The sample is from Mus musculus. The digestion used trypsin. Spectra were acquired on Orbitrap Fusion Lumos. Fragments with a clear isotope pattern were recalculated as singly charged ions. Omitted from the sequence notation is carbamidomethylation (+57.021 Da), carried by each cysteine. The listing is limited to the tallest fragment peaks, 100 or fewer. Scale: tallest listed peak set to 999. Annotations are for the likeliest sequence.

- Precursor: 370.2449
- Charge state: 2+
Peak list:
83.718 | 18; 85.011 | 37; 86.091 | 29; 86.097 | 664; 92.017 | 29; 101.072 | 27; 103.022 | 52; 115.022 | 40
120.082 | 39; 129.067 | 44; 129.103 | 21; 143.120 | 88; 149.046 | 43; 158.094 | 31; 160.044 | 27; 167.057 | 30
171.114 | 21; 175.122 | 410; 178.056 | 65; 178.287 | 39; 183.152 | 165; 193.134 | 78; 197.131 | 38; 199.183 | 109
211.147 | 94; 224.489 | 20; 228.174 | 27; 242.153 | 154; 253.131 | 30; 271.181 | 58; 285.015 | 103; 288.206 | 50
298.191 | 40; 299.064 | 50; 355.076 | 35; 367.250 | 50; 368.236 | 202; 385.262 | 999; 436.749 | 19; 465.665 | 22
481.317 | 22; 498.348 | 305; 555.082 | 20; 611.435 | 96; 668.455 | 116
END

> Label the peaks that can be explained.
86.10 L/I immonium | 101.07 a2 | 129.07 b2 | 143.12 internal GL-CO | 158.09 y1-NH3 | 171.11 internal GL | 175.12 y1 | 183.15 internal IP-CO | 211.15 internal IP | 242.15 b3 | 271.18 y2-NH3 | 288.21 y2 | 367.25 y3-H2O | 368.24 y3-NH3 | 385.26 y3 | 481.32 y4-NH3 | 498.35 y4 | 611.44 y5 | 668.46 y6

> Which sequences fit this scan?
AGLIPIR (confidence 0.99)